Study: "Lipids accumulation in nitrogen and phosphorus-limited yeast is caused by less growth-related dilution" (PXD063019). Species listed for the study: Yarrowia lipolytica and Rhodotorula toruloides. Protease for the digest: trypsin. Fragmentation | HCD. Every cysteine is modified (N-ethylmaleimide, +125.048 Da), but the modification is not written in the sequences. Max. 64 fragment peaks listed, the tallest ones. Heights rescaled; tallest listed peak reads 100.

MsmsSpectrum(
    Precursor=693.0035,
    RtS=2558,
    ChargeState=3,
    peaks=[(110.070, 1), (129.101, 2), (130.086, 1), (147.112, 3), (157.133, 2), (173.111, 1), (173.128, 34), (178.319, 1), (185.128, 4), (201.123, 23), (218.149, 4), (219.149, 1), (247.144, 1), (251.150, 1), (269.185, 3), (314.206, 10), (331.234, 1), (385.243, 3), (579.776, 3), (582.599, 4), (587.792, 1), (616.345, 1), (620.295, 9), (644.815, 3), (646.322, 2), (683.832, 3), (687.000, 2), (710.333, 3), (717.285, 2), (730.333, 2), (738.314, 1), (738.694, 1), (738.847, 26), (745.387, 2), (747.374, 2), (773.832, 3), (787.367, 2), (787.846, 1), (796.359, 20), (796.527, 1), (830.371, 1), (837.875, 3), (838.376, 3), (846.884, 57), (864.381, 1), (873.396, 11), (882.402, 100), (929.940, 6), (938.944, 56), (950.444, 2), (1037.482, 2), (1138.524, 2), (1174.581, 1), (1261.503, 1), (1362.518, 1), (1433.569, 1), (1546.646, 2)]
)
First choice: SLIATDGMNTGRDENGNLAK, firm, 99%
Mods: none
Elemental formula: C83H141N27O33S
Error: -0.9 ppm
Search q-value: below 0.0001
Observed mass: 2075.989 Da
Fragment annotation: 882.402 (y17^2+); 846.884 (y16^2+); 938.944 (y18^2+); 173.128 (a2); 738.847 (y14^2+); 201.123 (b2); 796.359 (y15^2+); 873.396 (y17-18^2+); 314.206 (b3); 929.940 (y18-18^2+); 218.149 (y2); 185.128 (internal IA); 838.376 (y16-17^2+); 644.815 (y12^2+); 147.112 (y1); 837.875 (y16-18^2+); 385.243 (b4); 710.333 (y13^2+); 157.133 (internal IA-28); 129.101 (y1-18); 730.333 (y14-17^2+); 687.000 (p-18^3+); 745.387 (y7); 130.086 (y1-17); 587.792 (y11^2+); 1174.581 (y11); 787.846 (y15-17^2+); 616.345 (y6); 331.234 (y3)